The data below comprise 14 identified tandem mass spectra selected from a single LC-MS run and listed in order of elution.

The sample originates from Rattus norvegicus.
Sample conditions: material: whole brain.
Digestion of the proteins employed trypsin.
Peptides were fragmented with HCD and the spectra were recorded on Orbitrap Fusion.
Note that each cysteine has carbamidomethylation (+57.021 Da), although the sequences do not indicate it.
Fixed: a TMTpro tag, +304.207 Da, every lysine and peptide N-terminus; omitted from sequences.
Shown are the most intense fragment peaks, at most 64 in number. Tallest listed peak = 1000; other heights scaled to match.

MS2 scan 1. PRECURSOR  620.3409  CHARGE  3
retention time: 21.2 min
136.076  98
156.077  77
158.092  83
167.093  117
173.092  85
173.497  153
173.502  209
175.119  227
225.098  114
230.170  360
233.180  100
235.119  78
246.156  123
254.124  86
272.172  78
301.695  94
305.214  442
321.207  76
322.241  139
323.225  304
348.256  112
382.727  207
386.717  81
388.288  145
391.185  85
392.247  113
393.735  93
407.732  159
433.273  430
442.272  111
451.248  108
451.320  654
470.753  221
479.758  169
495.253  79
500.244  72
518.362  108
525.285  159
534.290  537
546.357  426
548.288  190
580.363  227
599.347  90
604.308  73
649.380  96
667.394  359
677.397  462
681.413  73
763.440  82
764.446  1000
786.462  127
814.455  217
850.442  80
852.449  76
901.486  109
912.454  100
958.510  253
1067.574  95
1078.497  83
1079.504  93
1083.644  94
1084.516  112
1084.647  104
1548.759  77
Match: QLMHSGHPSEK 0.99
Elemental formula: C68[13C]14H133N19[15N]4O23S | Share of listed intensity explained: 54% | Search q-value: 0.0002 | Protein match: Spectrin beta chain (Sptbn1, A6JQC5) | Taxon: Rattus norvegicus
Fragment ions: 225.098 = int(HS) | 235.119 = int(HP) | 305.214 = intact tag | 382.727 = y4++ | 407.732 = b4++ | 433.273 = b1+ | 451.248 = b5++ | 451.320 = y1+ | 470.753 = b6-H2O++ | 479.758 = b6++ | 518.362 = a2+ | 546.357 = b2+ | 548.288 = b7++ | 580.363 = y2+ | 649.380 = y3-H2O+ | 667.394 = y3+ | 677.397 = b3+ | 764.446 = y4+ | 786.462 = a4+ | 814.455 = b4+ | 901.486 = b5+ | 958.510 = b6+

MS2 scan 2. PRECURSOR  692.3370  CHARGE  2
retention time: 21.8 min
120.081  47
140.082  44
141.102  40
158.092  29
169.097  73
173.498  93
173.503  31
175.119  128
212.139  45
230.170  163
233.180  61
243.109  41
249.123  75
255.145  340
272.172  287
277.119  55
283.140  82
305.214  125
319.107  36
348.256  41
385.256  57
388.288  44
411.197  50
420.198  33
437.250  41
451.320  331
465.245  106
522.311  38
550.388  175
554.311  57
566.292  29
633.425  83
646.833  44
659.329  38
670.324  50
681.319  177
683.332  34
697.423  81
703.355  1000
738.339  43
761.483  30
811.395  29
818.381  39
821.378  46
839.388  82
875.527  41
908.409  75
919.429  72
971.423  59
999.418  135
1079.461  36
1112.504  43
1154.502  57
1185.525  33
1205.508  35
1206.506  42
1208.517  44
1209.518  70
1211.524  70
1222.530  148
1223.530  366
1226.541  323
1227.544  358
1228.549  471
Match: CTDGTCIPR 0.99
Elemental formula: C49[13C]7H95N15[15N]2O19S2 | Share of listed intensity explained: 42% | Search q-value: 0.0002
Fragment ions: 158.092 = y1-NH3+ | 175.119 = y1+ | 255.145 = y2-NH3+ | 272.172 = y2+ | 305.214 = intact tag | 319.107 = int(GTC) | 385.256 = y3+ | 437.250 = a1+ | 465.245 = b1+ | 566.292 = b2+ | 681.319 = b3+ | 683.332 = precursor-H2O++ | 703.355 = y6+ | 738.339 = b4+ | 811.395 = a5+ | 818.381 = y7+ | 821.378 = b5-H2O+ | 839.388 = b5+ | 919.429 = y8+ | 971.423 = a6+ | 999.418 = b6+ | 1112.504 = b7+

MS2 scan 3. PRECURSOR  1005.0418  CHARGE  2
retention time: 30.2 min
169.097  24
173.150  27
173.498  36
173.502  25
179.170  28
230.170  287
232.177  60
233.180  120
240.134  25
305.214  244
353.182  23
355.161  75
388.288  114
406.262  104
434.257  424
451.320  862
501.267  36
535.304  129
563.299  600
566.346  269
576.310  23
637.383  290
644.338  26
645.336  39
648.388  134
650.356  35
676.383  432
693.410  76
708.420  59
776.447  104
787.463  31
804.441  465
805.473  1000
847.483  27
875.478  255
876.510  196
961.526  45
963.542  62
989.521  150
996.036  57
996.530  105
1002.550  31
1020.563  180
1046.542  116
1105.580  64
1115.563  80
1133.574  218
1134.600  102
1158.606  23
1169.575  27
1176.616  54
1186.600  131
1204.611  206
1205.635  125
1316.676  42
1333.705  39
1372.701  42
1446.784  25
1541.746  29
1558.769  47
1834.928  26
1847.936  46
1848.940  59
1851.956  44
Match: EELQANGSAPAADK 0.99
Elemental formula: C73[13C]14H143N19[15N]4O30 | Share of listed intensity explained: 87% | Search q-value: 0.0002 | Protein match: Myristoylated alanine-rich C-kinase substrate (Marcks, P30009) | Taxon: Rattus norvegicus
Fragment ions: 169.097 = int(AP) | 240.134 = int(APA) | 305.214 = intact tag | 355.161 = int(PAAD) | 406.262 = a1+ | 434.257 = b1+ | 451.320 = y1+ | 535.304 = a2+ | 563.299 = b2+ | 566.346 = y2+ | 637.383 = y3+ | 648.388 = a3+ | 676.383 = b3+ | 708.420 = y4+ | 776.447 = a4+ | 787.463 = y5-H2O+ | 804.441 = b4+ | 805.473 = y5+ | 847.483 = a5+ | 875.478 = b5+ | 876.510 = y6+ | 961.526 = a6+ | 963.542 = y7+ | 989.521 = b6+ | 996.036 = precursor-H2O++ | 996.530 = precursor-NH3++ | 1002.550 = y8-H2O+ | 1020.563 = y8+ | 1046.542 = b7+ | 1105.580 = a8+ | 1115.563 = b8-H2O+ | 1133.574 = b8+ | 1134.600 = y9+ | 1176.616 = a9+ | 1186.600 = b9-H2O+ | 1204.611 = b9+ | 1205.635 = y10+ | 1316.676 = y11-NH3+ | 1333.705 = y11+ | 1372.701 = b11+ | 1446.784 = y12+ | 1541.746 = b13-NH3+ | 1558.769 = b13+

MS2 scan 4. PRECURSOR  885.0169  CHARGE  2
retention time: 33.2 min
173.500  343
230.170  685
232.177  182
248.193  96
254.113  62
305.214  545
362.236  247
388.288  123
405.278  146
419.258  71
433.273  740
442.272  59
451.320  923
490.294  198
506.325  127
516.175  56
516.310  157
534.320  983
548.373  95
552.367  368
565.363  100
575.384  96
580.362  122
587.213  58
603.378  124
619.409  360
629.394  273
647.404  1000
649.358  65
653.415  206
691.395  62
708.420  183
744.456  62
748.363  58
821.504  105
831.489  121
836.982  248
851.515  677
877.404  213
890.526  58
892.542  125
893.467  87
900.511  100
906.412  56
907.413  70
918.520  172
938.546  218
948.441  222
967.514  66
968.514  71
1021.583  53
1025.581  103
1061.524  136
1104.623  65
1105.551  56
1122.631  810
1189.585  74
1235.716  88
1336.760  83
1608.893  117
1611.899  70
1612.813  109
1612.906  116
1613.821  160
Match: QTLPSSPTTTK 0.99
Elemental formula: C65[13C]14H135N15[15N]4O25 | Share of listed intensity explained: 62% | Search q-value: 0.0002 | Protein match: Neuro-oncological ventral antigen 1, isoform CRA_b (Nova1, A6HBF6) | Taxon: Rattus norvegicus
Fragment ions: 305.214 = intact tag | 405.278 = a1+ | 433.273 = b1+ | 451.320 = y1+ | 506.325 = a2+ | 516.310 = b2-H2O+ | 534.320 = b2+ | 552.367 = y2+ | 619.409 = a3+ | 629.394 = b3-H2O+ | 647.404 = b3+ | 653.415 = y3+ | 744.456 = b4+ | 831.489 = b5+ | 851.515 = y5+ | 890.526 = a6+ | 900.511 = b6-H2O+ | 918.520 = b6+ | 938.546 = y6+ | 1025.581 = y7+ | 1104.623 = y8-H2O+ | 1122.631 = y8+ | 1235.716 = y9+ | 1336.760 = y10+
Probably mixed in: GPCEEAIQEK [z=2] - 580.362 = y2+ | 708.420 = y3+ | 748.363 = b4+ | 821.504 = y4+ | 877.404 = b5+ | 892.542 = y5+ | 948.441 = b6+ | 1021.583 = y6+ | 1061.524 = b7+ | 1189.585 = b8+

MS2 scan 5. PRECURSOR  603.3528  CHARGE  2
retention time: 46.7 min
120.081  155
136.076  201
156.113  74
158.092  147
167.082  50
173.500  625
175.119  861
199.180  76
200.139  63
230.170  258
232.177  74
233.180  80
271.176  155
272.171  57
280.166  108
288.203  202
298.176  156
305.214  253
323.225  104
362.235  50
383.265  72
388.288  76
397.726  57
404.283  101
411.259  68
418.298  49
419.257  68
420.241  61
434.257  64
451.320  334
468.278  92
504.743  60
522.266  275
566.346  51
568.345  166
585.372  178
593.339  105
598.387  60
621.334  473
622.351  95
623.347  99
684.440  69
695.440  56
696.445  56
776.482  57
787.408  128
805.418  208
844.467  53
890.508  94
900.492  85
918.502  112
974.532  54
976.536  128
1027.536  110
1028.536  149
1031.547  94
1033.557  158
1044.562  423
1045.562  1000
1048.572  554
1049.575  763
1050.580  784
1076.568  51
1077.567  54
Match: GCVPSLIR 0.99
Elemental formula: C46[13C]7H93N13[15N]2O14S | Share of listed intensity explained: 34% | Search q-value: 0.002 | Protein match: Thioredoxin reductase 2, mitochondrial (Txnrd2, Q9Z0J5) | Taxon: Rattus norvegicus
Fragment ions: 158.092 = y1-NH3+ | 175.119 = y1+ | 271.176 = y2-NH3+ | 280.166 = int(PSL-H2O) | 288.203 = y2+ | 298.176 = int(PSL) | 305.214 = intact tag | 362.235 = b1+ | 411.259 = int(PSLI) | 522.266 = b2+ | 568.345 = y5-NH3+ | 585.372 = y5+ | 593.339 = a3+ | 621.334 = b3+ | 684.440 = y6+ | 787.408 = b5-H2O+ | 805.418 = b5+ | 844.467 = y7+ | 890.508 = a6+ | 900.492 = b6-H2O+ | 918.502 = b6+

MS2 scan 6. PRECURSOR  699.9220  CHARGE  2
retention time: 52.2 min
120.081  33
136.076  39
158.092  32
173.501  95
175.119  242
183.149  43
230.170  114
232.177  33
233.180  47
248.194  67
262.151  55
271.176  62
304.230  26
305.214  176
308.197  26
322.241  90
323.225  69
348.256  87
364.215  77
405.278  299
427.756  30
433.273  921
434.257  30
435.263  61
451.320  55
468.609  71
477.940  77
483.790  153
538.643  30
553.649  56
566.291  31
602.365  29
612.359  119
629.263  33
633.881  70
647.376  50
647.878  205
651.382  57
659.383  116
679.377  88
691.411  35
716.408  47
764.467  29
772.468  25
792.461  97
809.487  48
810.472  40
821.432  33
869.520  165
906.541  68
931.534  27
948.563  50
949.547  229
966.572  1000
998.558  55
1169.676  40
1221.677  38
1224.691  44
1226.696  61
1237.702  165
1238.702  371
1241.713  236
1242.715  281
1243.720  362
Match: QPPLGGSGLLR 0.99
Elemental formula: C56[13C]7H108N16[15N]2O17 | Share of listed intensity explained: 49% | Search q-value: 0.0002 | Protein match: LysM and putative peptidoglycan-binding domain-containing protein 1 (Lysmd1, Q5HZA4) | Taxon: Rattus norvegicus
Fragment ions: 158.092 = y1-NH3+ | 175.119 = y1+ | 271.176 = y2-NH3+ | 305.214 = intact tag | 308.197 = int(PPL) | 405.278 = a1+ | 433.273 = b1+ | 435.263 = y9++ | 483.790 = y10++ | 602.365 = y6+ | 659.383 = y7+ | 691.411 = precursor-NH3++ | 772.468 = y8+ | 869.520 = y9+ | 948.563 = y10-H2O+ | 949.547 = y10-NH3+ | 966.572 = y10+ | 998.558 = b8+

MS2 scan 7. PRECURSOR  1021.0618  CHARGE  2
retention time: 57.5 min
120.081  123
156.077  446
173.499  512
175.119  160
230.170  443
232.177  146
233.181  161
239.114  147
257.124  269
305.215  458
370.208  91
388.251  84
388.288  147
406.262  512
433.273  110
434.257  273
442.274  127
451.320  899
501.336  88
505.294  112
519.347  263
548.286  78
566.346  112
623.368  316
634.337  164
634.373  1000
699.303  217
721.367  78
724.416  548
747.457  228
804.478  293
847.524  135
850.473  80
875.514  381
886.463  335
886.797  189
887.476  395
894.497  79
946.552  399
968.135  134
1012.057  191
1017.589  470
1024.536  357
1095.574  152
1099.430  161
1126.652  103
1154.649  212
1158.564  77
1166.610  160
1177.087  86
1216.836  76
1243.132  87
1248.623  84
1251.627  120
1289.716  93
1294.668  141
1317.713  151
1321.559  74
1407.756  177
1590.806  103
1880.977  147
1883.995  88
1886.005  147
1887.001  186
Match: TIDLGAAAHYTGDK 0.99
Elemental formula: C78[13C]14H147N19[15N]4O28 | Share of listed intensity explained: 59% | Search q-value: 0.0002
Fragment ions: 305.215 = intact tag | 406.262 = b1+ | 451.320 = y1+ | 501.336 = b2-H2O+ | 519.347 = b2+ | 548.286 = y7++ | 566.346 = y2+ | 623.368 = y3+ | 634.373 = b3+ | 724.416 = y4+ | 747.457 = b4+ | 804.478 = b5+ | 847.524 = a6+ | 875.514 = b6+ | 887.476 = y5+ | 946.552 = b7+ | 1012.057 = precursor-H2O++ | 1017.589 = b8+ | 1024.536 = y6+ | 1095.574 = y7+ | 1126.652 = a9+ | 1154.649 = b9+ | 1166.610 = y8+ | 1289.716 = a10+ | 1294.668 = y10+ | 1317.713 = b10+ | 1407.756 = y11+ | 1590.806 = b13+

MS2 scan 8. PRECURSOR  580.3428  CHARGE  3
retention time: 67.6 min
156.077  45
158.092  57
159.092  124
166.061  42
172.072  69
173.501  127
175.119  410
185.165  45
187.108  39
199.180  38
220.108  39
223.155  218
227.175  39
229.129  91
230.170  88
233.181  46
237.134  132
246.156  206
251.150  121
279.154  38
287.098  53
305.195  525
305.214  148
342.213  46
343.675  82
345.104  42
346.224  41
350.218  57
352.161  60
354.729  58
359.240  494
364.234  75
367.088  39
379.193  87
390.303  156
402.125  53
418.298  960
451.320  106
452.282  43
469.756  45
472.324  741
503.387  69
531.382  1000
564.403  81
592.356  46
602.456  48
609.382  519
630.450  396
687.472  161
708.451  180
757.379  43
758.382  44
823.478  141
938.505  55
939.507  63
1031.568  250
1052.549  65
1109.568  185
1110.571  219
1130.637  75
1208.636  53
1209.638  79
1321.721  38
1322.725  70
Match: LLVGNDDVHIIAR 0.99
Elemental formula: C71[13C]7H132N20[15N]2O22 | Share of listed intensity explained: 87% | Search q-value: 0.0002
Fragment ions: 158.092 = y1-NH3+ | 172.072 = int(GN) | 175.119 = y1+ | 199.180 = int(II-CO) | 223.155 = int(HI-CO) | 227.175 = int(II) | 229.129 = y2-NH3+ | 237.134 = int(VH) | 246.156 = y2+ | 251.150 = int(HI) | 287.098 = int(GND) | 305.195 = y5++ | 305.214 = intact tag | 342.213 = y3-NH3+ | 345.104 = int(NDD) | 350.218 = int(VHI) | 352.161 = int(DVH) | 354.729 = y6++ | 359.240 = y3+ | 364.234 = int(HII) | 390.303 = a1+ | 402.125 = int(GNDD) | 418.298 = b1+ | 469.756 = y8++ | 472.324 = y4+ | 503.387 = a2+ | 531.382 = b2+ | 592.356 = y5-NH3+ | 602.456 = a3+ | 609.382 = y5+ | 630.450 = b3+ | 687.472 = b4+ | 708.451 = y6+ | 823.478 = y7+ | 938.505 = y8+ | 939.507 = y8+ 13C | 1031.568 = b7+ | 1052.549 = y9+ | 1109.568 = y10+ | 1110.571 = y10+ 13C | 1130.637 = b8+ | 1208.636 = y11+ | 1209.638 = y11+ 13C | 1321.721 = y12+

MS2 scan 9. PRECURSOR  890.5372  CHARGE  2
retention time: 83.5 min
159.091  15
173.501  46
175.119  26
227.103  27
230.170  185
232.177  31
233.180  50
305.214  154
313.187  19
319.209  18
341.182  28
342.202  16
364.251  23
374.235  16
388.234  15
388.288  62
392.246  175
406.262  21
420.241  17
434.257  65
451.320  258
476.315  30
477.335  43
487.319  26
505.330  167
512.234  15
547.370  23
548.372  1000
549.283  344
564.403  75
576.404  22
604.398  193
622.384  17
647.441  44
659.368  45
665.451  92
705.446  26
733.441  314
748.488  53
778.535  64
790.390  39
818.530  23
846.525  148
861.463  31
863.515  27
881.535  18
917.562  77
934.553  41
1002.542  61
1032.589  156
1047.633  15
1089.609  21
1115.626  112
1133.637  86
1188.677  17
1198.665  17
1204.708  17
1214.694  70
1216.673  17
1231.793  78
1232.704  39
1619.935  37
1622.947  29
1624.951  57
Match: SLVEIADTVPK 0.99
Elemental formula: C68[13C]14H140N14[15N]4O24 | Share of listed intensity explained: 66% | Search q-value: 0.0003
Fragment ions: 305.214 = intact tag | 342.202 = int(LVE) | 364.251 = a1+ | 392.246 = b1+ | 451.320 = y1+ | 477.335 = a2+ | 487.319 = b2-H2O+ | 505.330 = b2+ | 548.372 = y2+ | 576.404 = a3+ | 604.398 = b3+ | 647.441 = y3+ | 705.446 = a4+ | 733.441 = b4+ | 748.488 = y4+ | 818.530 = a5+ | 846.525 = b5+ | 863.515 = y5+ | 881.535 = precursor-H2O++ | 917.562 = b6+ | 934.553 = y6+ | 1032.589 = b7+ | 1047.633 = y7+ | 1115.626 = b8-H2O+ | 1133.637 = b8+ | 1204.708 = a9+ | 1214.694 = b9-H2O+ | 1232.704 = b9+

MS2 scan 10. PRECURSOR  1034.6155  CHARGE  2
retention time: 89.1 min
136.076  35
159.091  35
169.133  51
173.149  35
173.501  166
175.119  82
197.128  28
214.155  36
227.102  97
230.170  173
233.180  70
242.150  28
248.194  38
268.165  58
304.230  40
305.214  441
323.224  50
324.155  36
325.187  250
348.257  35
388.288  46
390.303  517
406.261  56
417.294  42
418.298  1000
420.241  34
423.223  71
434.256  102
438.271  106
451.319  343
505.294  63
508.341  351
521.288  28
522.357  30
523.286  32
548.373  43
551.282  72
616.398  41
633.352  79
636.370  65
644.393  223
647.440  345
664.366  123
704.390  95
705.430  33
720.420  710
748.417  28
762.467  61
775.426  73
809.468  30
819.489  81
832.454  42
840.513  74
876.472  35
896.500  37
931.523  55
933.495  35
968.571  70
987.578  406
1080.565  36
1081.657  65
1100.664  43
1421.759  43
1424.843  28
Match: IPEPVQLPAVPDGK 0.99
Elemental formula: C83[13C]14H160N18[15N]4O26 | Share of listed intensity explained: 70% | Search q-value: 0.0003 | Protein match: ABI gene family member 3 (Abi3, F7FKP3) | Taxon: Rattus norvegicus
Fragment ions: 169.133 = int(PV-CO) | 197.128 = int(PV) | 214.155 = int(QL-CO) | 227.102 = int(PE) | 242.150 = int(QL) | 268.165 = int(PAV) | 305.214 = intact tag | 324.155 = int(PEP) | 325.187 = int(PVQ) | 390.303 = a1+ | 418.298 = b1+ | 423.223 = int(PEPV) | 438.271 = int(PVQL) | 451.319 = y1+ | 508.341 = y2+ | 551.282 = int(PEPVQ) | 616.398 = a3+ | 644.393 = b3+ | 664.366 = int(PEPVQL) | 720.420 = y4+ | 819.489 = y5+ | 840.513 = b5+ | 968.571 = b6+ | 987.578 = y7+ | 1081.657 = b7+ | 1100.664 = y8+ | 1424.843 = y11+

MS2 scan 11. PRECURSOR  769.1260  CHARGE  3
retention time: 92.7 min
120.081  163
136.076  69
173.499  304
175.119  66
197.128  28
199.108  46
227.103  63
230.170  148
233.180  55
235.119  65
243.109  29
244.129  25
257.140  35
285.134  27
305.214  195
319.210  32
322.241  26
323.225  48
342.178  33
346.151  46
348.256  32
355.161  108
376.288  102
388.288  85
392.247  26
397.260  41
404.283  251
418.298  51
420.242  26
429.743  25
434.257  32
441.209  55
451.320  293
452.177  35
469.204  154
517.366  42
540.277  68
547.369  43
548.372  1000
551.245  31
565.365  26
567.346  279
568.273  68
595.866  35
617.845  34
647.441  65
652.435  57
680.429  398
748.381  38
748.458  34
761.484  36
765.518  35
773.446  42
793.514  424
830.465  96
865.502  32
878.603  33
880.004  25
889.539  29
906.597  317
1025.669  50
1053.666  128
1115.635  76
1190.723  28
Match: VYIILFHPEQNVPK 0.99
Elemental formula: C98[13C]14H175N21[15N]4O26 | Share of listed intensity explained: 74% | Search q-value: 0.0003 | Protein match: Metabotropic glutamate receptor 4 (Grm4, P31423) | Taxon: Rattus norvegicus
Fragment ions: 120.081 = imm(F) | 136.076 = imm(Y) | 197.128 = int(VP) | 199.108 = int(PE-CO) | 227.103 = int(PE) | 235.119 = int(HP) | 243.109 = int(QN) | 257.140 = int(FH-CO) | 285.134 = int(FH) | 305.214 = intact tag | 342.178 = int(QNV) | 355.161 = int(PEQ) | 376.288 = a1+ | 404.283 = b1+ | 451.320 = y1+ | 469.204 = int(PEQN) | 548.372 = y2+ | 567.346 = b2+ | 568.273 = int(PEQNV) | 595.866 = b7++ | 617.845 = y8-H2O++ | 647.441 = y3+ | 652.435 = a3+ | 680.429 = b3+ | 761.484 = y4+ | 765.518 = a4+ | 793.514 = b4+ | 878.603 = a5+ | 889.539 = y5+ | 906.597 = b5+ | 1025.669 = a6+ | 1053.666 = b6+ | 1115.635 = y7+ | 1190.723 = b7+

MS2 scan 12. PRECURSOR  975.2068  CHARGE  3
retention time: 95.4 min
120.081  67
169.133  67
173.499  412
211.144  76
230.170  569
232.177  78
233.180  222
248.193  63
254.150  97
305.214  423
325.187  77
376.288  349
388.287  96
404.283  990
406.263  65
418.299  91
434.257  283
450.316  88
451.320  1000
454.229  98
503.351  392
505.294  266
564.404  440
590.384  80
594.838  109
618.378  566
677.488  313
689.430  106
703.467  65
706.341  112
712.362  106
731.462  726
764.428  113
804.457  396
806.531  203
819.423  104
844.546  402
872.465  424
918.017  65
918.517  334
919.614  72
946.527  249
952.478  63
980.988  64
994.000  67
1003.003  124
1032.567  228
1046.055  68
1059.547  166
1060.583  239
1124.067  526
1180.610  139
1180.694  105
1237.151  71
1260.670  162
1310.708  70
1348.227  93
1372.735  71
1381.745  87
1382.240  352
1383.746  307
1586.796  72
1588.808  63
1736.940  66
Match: VVWDLDRPLETDCTLELLK 0.99
Elemental formula: C119[13C]14H217N27[15N]4O39S | Share of listed intensity explained: 54% | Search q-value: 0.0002 | Protein match: Threonine--tRNA ligase 1, cytoplasmic (Tars1, Q5XHY5) | Taxon: Rattus norvegicus
Fragment ions: 211.144 = int(PL) | 305.214 = intact tag | 376.288 = a1+ | 404.283 = b1+ | 451.320 = y1+ | 503.351 = b2+ | 564.404 = y2+ | 594.838 = b7++ | 677.488 = y3+ | 689.430 = b3+ | 764.428 = b10++ | 804.457 = b4+ | 806.531 = y4+ | 872.465 = b12++ | 919.614 = y5+ | 946.527 = y13++ | 952.478 = b13++ | 994.000 = b14-H2O++ | 1003.003 = b14++ | 1032.567 = b6+ | 1059.547 = b15++ | 1060.583 = y15++ | 1124.067 = b16++ | 1180.610 = b17++ | 1180.694 = y7+ | 1237.151 = b18++ | 1260.670 = y18++

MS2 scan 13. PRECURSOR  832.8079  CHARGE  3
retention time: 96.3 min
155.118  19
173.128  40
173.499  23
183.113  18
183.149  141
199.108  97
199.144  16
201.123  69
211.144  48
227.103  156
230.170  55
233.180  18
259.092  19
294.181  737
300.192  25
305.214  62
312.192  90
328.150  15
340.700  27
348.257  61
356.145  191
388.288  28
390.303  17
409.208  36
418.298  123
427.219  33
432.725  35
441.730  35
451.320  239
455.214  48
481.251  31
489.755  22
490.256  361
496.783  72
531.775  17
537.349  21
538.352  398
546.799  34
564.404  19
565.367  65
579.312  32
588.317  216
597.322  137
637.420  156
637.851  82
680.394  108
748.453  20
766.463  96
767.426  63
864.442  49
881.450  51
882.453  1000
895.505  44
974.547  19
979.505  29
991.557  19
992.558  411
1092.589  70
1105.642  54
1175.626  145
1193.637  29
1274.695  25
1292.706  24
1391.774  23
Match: LFDSDPITVVLPEEVSK 0.99
Elemental formula: C102[13C]14H188N20[15N]4O35 | Share of listed intensity explained: 78% | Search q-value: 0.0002
Fragment ions: 173.128 = int(TV-CO) | 183.113 = int(TV-H2O) | 183.149 = int(PI-CO) | 199.108 = int(PE-CO) | 199.144 = int(VV) | 201.123 = int(TV) | 211.144 = int(PI) | 227.103 = int(PE) | 259.092 = int(EE) | 294.181 = int(PIT-H2O) | 300.192 = int(TVV) | 305.214 = intact tag | 312.192 = int(PIT) | 356.145 = int(PEE) | 390.303 = a1+ | 418.298 = b1+ | 427.219 = int(DPIT) | 451.320 = y1+ | 455.214 = int(PEEV) | 496.783 = y6++ | 538.352 = y2+ | 565.367 = b2+ | 637.420 = y3+ | 680.394 = b3+ | 748.453 = y4-H2O+ | 766.463 = y4+ | 767.426 = b4+ | 864.442 = b5-H2O+ | 882.453 = b5+ | 895.505 = y5+ | 974.547 = y6-H2O+ | 979.505 = b6+ | 992.558 = y6+ | 1092.589 = b7+ | 1105.642 = y7+ | 1175.626 = b8-H2O+ | 1193.637 = b8+ | 1274.695 = b9-H2O+ | 1292.706 = b9+ | 1391.774 = b10+

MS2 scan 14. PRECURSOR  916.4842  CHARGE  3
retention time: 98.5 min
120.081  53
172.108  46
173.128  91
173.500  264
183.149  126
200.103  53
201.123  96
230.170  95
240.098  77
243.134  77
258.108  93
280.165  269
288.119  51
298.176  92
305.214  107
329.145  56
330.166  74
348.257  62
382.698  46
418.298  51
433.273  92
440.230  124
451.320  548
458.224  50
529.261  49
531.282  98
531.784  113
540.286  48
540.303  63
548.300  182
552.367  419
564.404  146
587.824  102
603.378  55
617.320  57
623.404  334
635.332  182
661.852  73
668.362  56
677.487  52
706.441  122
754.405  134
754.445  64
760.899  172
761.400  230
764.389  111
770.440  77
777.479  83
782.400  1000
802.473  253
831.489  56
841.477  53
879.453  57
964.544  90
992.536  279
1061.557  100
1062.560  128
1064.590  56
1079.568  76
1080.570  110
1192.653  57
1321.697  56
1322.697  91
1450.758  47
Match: QDSFPISLEQAVTDAAM(ox)ATK 0.99
Elemental formula: C107[13C]14H197N25[15N]4O40S | Share of listed intensity explained: 70% | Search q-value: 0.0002 | Protein match: Microtubule-associated protein 2 (Map2, P15146) | Taxon: Rattus norvegicus
Fragment ions: 120.081 = imm(F) | 172.108 = int(QA-CO) | 173.128 = int(IS-CO) | 200.103 = int(QA) | 201.123 = int(IS) | 240.098 = int(EQ-H2O) | 243.134 = int(LE) | 258.108 = int(EQ) | 280.165 = int(PIS-H2O) | 288.119 = int(TDA) | 298.176 = int(PIS) | 305.214 = intact tag | 329.145 = int(EQA) | 330.166 = int(SLE) | 433.273 = b1+ | 451.320 = y1+ | 458.224 = int(SLEQ) | 540.303 = int(PISLE) | 548.300 = b2+ | 552.367 = y2+ | 617.320 = b3-H2O+ | 623.404 = y3+ | 635.332 = b3+ | 668.362 = int(PISLEQ) | 706.441 = y4-CH4SO+ | 754.405 = a4+ | 764.389 = b4-H2O+ | 770.440 = y4+ | 777.479 = y5-CH4SO+ | 782.400 = b4+ | 841.477 = y5+ | 879.453 = b5+ | 964.544 = a6+ | 992.536 = b6+ | 1061.557 = b7-H2O+ | 1062.560 = b7-H2O+ 13C | 1064.590 = y8-CH4SO+ | 1079.568 = b7+ | 1192.653 = b8+ | 1321.697 = b9+ | 1322.697 = b9+ 13C